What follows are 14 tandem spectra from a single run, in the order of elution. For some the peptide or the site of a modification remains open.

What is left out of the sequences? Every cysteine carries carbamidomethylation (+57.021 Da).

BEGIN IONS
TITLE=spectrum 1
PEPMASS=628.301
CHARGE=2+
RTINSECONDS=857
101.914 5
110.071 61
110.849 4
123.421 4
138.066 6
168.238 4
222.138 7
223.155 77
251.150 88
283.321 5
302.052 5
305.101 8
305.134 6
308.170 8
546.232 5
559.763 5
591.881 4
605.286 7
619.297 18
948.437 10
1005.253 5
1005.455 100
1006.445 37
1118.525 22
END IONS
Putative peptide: HLGGNTAAAQCR
Certainty: moderate
Precursor neutral mass: 1254.587 Da
Assignments: 605.286 [y5], 948.437 [y9], 1005.455 [y10 +G], 1118.525 [y11 +L], 559.763 [y11++], 251.150 [b2 +HL], 308.170 [b3 +G], 223.155 [a2], 619.297 [p-H2O++], 110.071 [imm(H)]

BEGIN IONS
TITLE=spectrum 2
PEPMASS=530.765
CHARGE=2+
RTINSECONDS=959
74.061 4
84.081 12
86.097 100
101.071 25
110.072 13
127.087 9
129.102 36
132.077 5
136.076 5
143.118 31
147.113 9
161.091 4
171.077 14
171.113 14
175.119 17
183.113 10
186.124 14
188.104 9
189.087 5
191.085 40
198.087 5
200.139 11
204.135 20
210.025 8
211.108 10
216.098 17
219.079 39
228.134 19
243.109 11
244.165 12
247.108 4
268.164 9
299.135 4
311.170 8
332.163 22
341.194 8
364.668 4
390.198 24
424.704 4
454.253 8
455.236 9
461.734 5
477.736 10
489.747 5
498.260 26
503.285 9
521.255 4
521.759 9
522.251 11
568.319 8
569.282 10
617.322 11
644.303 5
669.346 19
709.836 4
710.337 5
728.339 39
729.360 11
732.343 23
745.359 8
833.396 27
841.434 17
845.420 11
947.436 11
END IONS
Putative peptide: LNSENLGEGK
Certainty: strong
Calculated mass: 1059.5197 Da
Backbone bonds with an ion: 7 of 9
Precursor neutral mass: 1059.515 Da
Assignments: 147.113 [y1 +K], 204.135 [y2 +G], 390.198 [y4 +GE], 503.285 [y5 +L], 617.322 [y6 +N], 833.396 [y8 +SE], 947.436 [y9 +N], 228.134 [b2 +LN], 129.102 [y1-H2O], 186.124 [y2-H2O], 211.108 [b2-NH3], 710.337 [b7-H2O], 200.139 [a2], 521.759 [p-H2O++], 522.251 [p-NH3++], 84.081 [imm(K-NH3)], 86.097 [imm(L/I)]
Probably mixed in: M(ox)AICINHGK, charge 2, m/z 530.26; its peaks: 219.079 [b2], 332.163 [b3], 341.194 [y3], 455.236 [y4], 568.319 [y5], 841.434 [y7]

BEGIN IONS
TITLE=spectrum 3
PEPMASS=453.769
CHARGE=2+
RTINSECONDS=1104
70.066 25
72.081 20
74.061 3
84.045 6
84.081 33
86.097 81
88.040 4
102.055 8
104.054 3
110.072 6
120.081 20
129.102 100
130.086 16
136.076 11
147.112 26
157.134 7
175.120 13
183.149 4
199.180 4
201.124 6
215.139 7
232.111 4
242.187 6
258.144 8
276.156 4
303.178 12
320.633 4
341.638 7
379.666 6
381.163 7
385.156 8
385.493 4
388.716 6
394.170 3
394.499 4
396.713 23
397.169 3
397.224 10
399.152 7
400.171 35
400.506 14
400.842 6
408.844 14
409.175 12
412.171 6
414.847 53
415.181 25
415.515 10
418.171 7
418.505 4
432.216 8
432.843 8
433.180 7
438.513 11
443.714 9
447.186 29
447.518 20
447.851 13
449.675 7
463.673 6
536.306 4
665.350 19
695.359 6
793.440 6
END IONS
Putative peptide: LKEFIEK
Certainty: moderate
Precursor neutral mass: 905.523 Da
Assignments: 147.112 [y1 +K], 276.156 [y2 +E], 536.306 [y4 +FI], 665.350 [y5 +E], 793.440 [y6 +K], 397.224 [y6++], 242.187 [b2 +LK], 129.102 [y1-H2O], 130.086 [y1-NH3], 258.144 [y2-H2O], 388.716 [y6-NH3++], 84.045 [imm(E-H2O)], 84.081 [imm(K-NH3)], 86.097 [imm(L/I)], 102.055 [imm(E)], 120.081 [imm(F)]

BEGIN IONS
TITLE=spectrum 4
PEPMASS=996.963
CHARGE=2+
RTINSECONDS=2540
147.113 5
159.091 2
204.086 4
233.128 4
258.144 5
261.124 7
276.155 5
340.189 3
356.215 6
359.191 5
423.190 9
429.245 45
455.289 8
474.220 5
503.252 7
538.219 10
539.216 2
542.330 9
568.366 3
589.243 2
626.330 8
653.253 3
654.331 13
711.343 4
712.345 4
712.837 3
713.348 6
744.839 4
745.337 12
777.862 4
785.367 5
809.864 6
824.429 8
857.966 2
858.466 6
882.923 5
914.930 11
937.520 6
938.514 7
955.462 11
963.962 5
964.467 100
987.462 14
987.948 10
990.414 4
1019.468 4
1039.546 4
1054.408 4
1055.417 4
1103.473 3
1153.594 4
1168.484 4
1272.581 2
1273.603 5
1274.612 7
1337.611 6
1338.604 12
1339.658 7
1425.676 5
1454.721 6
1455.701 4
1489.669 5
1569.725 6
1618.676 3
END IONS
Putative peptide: unidentified
Precursor neutral mass: 1991.911 Da

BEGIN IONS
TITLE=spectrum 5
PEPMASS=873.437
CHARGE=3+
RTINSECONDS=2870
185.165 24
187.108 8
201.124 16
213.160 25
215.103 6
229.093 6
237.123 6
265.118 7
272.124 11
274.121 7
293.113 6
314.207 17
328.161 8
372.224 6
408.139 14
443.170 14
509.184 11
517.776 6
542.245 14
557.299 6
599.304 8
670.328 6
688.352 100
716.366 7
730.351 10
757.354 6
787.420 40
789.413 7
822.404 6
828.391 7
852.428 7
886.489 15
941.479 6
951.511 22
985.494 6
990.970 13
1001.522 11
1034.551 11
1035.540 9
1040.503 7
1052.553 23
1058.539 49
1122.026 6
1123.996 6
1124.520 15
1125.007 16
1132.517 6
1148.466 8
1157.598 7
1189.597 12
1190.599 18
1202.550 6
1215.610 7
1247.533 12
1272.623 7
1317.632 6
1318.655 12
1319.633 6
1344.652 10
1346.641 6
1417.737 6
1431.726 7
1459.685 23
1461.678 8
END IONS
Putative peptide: none found
Precursor neutral mass: 2617.289 Da

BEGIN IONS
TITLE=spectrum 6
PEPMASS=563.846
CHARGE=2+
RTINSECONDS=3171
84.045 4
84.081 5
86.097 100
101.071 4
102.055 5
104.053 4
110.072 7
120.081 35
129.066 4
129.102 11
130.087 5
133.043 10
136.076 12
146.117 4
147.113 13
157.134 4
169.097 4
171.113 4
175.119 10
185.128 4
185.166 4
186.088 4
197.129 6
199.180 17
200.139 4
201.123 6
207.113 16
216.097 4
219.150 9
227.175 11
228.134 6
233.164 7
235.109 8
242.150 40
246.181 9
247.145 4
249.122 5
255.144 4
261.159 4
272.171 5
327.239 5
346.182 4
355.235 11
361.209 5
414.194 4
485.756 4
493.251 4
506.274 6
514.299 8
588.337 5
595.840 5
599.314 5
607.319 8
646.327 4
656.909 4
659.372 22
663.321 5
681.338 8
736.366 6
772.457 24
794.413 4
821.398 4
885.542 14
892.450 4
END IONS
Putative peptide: GAILLANLDVK
Certainty: very strong
Calculated mass: 1125.6758 Da
Backbone bonds with an ion: 8 of 10
Precursor neutral mass: 1125.677 Da
Assignments: 147.113 [y1 +K], 246.181 [y2 +V], 361.209 [y3 +D], 588.337 [y5 +NL], 659.372 [y6 +A], 772.457 [y7 +L], 885.542 [y8 +L], 129.066 [b2 +GA], 242.150 [b3 +I], 355.235 [b4 +L], 129.102 [y1-H2O], 130.087 [y1-NH3], 101.071 [a2], 327.239 [a4], 157.134 [int AI-CO], 185.128 [int AI], 186.088 [int AN], 199.180 [int IL-CO], 200.139 [int NL-CO], 227.175 [int IL], 228.134 [int NL], 84.081 [imm(K-NH3)], 86.097 [imm(L/I)]

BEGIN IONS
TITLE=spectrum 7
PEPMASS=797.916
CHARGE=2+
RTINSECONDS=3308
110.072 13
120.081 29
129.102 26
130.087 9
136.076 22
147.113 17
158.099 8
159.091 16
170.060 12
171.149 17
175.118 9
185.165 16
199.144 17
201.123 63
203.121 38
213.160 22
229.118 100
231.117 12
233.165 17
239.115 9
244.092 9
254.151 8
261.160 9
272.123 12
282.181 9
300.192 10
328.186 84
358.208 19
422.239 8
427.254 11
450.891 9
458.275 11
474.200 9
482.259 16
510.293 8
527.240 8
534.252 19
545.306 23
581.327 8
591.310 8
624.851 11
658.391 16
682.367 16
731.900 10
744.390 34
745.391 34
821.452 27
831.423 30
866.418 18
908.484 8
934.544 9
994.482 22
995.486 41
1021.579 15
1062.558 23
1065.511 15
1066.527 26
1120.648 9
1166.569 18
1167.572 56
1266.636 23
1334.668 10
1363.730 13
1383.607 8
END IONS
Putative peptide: IFDNGNLYISPVSR
Certainty: strong
Calculated mass: 1593.8151 Da
Backbone bonds with an ion: 7 of 13
Precursor neutral mass: 1593.817 Da
Assignments: 175.118 [y1 +R], 458.275 [y4 +PVS], 545.306 [y5 +S], 658.391 [y6 +I], 821.452 [y7 +Y], 934.544 [y8 +L], 1334.668 [y12], 261.160 [b2 +IF], 233.165 [a2], 120.081 [imm(F)], 136.076 [imm(Y)]

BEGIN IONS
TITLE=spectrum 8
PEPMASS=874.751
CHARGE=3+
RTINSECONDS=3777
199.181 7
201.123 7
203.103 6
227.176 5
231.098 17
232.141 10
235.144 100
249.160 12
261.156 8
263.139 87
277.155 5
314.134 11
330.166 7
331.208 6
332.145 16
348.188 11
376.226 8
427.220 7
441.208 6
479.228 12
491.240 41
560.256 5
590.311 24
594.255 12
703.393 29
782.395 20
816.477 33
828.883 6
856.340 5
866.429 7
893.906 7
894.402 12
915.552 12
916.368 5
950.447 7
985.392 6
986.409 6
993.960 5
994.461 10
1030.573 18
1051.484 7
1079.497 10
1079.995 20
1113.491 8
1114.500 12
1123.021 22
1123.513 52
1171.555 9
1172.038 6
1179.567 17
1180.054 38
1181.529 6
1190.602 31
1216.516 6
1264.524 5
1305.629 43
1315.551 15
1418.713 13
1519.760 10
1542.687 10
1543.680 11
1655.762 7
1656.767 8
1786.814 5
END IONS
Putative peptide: not identified
Precursor neutral mass: 2621.231 Da
Part of the spectrum fits: TETLDCDVLLVCVGR, charge 2, m/z 875.43; its peaks: 231.098 [b2], 232.141 [y2], 331.208 [y3], 332.145 [b3], 491.240 [y4], 560.256 [b5], 590.311 [y5], 703.393 [y6], 816.477 [y7], 1030.573 [y9], 1190.602 [y10], 1305.629 [y11], 1418.713 [y12], 1519.760 [y13]

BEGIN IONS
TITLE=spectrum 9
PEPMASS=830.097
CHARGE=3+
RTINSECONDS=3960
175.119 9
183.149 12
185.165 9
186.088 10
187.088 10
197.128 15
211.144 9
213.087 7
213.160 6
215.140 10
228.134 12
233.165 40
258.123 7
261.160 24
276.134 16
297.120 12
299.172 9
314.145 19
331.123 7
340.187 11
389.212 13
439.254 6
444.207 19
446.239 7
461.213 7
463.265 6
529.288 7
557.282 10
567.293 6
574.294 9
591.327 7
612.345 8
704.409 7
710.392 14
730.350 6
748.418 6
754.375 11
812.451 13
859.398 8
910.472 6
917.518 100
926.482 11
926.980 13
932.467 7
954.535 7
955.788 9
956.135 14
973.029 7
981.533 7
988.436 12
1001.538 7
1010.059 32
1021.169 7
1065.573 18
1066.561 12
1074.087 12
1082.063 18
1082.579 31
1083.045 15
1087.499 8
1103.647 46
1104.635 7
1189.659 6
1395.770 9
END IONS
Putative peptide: unassigned
Precursor neutral mass: 2487.269 Da

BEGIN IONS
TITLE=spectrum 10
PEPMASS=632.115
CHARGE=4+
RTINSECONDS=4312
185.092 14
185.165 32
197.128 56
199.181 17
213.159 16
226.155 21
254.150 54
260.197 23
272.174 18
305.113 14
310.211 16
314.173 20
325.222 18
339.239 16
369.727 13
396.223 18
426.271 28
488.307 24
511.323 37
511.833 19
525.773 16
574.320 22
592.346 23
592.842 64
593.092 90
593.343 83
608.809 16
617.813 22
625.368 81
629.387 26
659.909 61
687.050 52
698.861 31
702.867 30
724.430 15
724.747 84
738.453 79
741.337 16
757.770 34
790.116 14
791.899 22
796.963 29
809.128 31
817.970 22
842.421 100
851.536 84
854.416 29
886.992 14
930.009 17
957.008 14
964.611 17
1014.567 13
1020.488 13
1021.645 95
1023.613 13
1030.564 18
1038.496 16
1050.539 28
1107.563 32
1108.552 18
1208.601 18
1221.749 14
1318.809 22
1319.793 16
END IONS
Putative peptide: not identified
Precursor neutral mass: 2524.431 Da

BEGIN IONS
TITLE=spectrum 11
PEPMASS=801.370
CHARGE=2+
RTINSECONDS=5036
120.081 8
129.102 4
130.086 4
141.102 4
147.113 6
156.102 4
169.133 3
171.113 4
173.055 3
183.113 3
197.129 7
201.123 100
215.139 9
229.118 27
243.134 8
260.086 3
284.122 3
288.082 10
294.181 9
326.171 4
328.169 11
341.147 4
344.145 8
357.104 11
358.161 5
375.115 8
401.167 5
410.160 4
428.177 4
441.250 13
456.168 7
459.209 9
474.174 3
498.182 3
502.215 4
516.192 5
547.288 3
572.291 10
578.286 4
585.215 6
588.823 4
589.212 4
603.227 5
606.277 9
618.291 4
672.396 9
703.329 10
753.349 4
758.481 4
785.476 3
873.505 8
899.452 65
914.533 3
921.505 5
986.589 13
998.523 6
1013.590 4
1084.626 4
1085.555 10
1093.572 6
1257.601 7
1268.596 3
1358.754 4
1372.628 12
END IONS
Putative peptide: unidentified
Precursor neutral mass: 1600.725 Da
Part of the spectrum fits: DIDGDSVPVMMFFK, charge 2, m/z 800.87; its peaks: 147.113 [y1], 229.118 [b2], 294.181 [y2], 344.145 [b3], 401.167 [b4], 441.250 [y3], 516.192 [b5], 572.291 [y4], 603.227 [b6], 703.329 [y5], 899.452 [y7], 998.523 [y8], 1085.555 [y9], 1257.601 [y11], 1372.628 [y12]

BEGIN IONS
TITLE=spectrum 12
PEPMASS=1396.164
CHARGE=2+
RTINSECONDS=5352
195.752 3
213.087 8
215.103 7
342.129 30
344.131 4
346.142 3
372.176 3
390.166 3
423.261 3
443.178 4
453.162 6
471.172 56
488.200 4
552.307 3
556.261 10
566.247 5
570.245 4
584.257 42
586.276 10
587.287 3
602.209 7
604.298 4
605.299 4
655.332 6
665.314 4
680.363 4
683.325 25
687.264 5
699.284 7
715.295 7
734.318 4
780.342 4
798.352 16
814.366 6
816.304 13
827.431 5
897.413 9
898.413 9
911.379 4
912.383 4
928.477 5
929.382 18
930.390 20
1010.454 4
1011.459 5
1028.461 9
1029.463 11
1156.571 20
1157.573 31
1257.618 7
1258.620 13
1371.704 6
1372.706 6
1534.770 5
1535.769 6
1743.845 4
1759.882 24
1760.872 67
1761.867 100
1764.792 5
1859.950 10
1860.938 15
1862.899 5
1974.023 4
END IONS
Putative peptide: no reliable match
Precursor neutral mass: 2790.313 Da

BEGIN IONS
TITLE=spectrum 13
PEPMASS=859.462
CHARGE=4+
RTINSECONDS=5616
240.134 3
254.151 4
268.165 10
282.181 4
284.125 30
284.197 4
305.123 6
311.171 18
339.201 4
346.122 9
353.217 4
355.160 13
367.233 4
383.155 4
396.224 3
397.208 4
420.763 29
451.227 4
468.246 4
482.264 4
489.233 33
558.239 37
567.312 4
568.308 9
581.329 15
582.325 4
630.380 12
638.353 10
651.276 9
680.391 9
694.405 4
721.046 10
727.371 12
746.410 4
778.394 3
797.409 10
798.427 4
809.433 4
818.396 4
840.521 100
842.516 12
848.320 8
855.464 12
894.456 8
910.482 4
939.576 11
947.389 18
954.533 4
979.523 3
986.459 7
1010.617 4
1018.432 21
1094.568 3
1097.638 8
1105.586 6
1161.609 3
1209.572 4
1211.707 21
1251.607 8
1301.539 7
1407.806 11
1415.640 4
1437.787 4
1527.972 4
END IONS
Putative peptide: unassigned
Precursor neutral mass: 3433.819 Da

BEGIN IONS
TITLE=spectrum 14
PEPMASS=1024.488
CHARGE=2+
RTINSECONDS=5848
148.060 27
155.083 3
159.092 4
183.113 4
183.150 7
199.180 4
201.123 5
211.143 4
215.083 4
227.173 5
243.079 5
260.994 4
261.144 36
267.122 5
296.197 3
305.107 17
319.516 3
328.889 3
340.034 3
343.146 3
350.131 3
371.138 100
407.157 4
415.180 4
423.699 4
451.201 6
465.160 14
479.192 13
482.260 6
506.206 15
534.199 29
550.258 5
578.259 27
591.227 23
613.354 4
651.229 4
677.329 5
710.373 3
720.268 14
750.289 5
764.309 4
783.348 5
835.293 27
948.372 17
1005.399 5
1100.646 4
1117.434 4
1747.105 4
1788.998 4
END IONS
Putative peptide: unassigned
Precursor neutral mass: 2046.961 Da

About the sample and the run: The analysed material came from Psylliodes chrysocephalus. Sample conditions: material: whole body, adult females (pool of 4). Cleavage enzyme: trypsin. Mass spectrometer: Q Exactive. Fragmentation method: HCD.